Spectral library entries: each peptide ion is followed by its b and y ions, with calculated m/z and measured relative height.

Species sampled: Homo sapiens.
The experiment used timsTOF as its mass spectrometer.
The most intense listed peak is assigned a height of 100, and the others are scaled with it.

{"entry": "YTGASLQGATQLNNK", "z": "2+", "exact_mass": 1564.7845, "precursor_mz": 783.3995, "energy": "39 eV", "Mz": [322.14,375.20,393.18,488.28,593.29,616.34,717.39,788.43,845.45,849.41,973.51,1078.52,1173.62,1301.68], "I": [50,49,57,18,35,57,94,59,28,31,100,97,20,17], "ann": ["b3","y3","b4","y4","b6","y5","y6","y7","y8","b9","y9","b11","y11","y13"]}

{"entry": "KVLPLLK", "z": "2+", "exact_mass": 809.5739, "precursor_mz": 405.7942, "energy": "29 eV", "Mz": [260.20,341.25,373.28,470.33,583.42,664.48,682.49], "I": [100,18,50,94,63,17,23], "ann": ["y2","b3","y3","y4","y5","b6","y6"]}

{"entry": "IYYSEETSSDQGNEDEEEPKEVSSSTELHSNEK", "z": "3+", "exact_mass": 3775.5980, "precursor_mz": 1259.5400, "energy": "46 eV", "Mz": [277.15,785.34,836.41,886.38,1044.50,1175.47,1367.06,1561.16], "I": [9,52,100,55,50,38,11,90], "ann": ["b2","b6","y15^2","b7","y9","b10","b24^2","y28^2"]}

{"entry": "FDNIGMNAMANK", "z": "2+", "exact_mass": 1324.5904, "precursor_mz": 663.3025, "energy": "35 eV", "Mz": [261.16,263.10,332.19,377.15,463.23,534.27,648.31,678.29,779.35,836.38,863.37,949.46,1178.53], "I": [42,8,28,100,32,24,28,16,24,35,8,15,24], "ann": ["y2","b2","y3","b3","y4","y5","y6","b6","y7","y8","b8","y9","y11"]}

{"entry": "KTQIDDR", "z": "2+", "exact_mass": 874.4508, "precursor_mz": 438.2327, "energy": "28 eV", "Mz": [290.15,358.21,405.17,518.26,586.32,646.32,747.36], "I": [34,36,17,46,32,40,100], "ann": ["y2","b3","y3","y4","b5","y5","y6"]}

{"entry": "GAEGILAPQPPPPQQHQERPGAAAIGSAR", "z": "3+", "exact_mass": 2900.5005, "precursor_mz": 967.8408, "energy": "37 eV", "Mz": [428.21,541.30,612.34,709.39,837.45,935.99,984.51,1033.04,1145.59,1181.11], "I": [46,48,100,24,31,46,28,19,78,20], "ann": ["b5","b6","b7","b8","b9","y18^2","y19^2","y20^2","y22^2","y23^2"]}

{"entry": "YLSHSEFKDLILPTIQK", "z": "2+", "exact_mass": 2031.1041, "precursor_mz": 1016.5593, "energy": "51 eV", "Mz": [501.25,586.36,588.28,699.44,717.32,1333.68,1444.84], "I": [52,10,46,70,14,100,74], "ann": ["b4","y5","b5","y6","b6","b11","y12"]}

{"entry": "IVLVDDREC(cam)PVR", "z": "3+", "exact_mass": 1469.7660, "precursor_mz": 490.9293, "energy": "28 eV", "Mz": [213.16,371.24,408.71,466.22,523.74,531.27,573.27,629.81,660.31,679.35,1046.47,1145.54], "I": [8,26,34,25,54,20,37,100,23,22,10,15], "ann": ["b2","y3","y6^2","y7^2","y8^2","y4","y9^2","y10^2","y5","y11^2","y8","y9"]}